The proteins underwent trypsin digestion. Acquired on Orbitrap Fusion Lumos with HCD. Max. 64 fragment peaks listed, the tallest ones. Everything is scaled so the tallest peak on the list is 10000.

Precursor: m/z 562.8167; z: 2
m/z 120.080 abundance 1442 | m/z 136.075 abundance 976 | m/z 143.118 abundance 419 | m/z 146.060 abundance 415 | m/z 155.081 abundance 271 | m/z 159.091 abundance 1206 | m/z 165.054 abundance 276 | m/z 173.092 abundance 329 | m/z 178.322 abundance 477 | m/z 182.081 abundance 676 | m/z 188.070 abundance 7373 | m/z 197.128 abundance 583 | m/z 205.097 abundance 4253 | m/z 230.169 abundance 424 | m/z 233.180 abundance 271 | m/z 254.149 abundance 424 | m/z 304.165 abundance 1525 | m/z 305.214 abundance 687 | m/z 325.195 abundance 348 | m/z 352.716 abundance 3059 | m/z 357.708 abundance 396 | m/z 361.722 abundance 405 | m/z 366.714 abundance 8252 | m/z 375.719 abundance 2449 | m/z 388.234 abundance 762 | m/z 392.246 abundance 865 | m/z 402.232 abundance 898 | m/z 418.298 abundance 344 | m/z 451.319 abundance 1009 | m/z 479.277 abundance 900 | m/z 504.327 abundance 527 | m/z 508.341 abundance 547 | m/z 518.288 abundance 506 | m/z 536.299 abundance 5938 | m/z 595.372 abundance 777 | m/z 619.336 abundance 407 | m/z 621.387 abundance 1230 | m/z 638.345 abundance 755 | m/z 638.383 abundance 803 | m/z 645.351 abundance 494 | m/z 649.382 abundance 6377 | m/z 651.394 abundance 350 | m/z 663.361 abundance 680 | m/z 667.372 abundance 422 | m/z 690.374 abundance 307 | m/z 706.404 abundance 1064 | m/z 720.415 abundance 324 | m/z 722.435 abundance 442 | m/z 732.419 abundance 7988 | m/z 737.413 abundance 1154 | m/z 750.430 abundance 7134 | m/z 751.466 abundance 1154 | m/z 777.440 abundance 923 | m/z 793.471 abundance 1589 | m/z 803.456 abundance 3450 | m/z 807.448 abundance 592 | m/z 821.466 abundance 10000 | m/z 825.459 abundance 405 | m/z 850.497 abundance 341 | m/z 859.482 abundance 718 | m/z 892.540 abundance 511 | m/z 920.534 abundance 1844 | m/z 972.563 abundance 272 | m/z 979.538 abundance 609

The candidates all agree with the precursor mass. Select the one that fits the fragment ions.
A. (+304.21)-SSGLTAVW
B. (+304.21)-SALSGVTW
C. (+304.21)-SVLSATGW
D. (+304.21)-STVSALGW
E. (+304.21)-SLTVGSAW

Pick A, (+304.21)-SSGLTAVW. Matched b and y fragment ions: 9 for A, 4 for B, 3 for C, 4 for D and 3 for E.

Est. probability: 0.99
Assignments: 205.097 is y1; 304.165 is y2; 392.246 is b1; 479.277 is b2; 536.299 is b3; 649.382 is b4; 750.430 is b5; 821.466 is b6; 920.534 is b7; 518.288 is b3-H2O; 732.419 is b5-H2O; 803.456 is b6-H2O; 621.387 is a4; 722.435 is a5; 793.471 is a6; 892.540 is a7; 155.081 is internal TA-H2O; 173.092 is internal TA; 159.091 is Imm-W; 305.214 is whole tag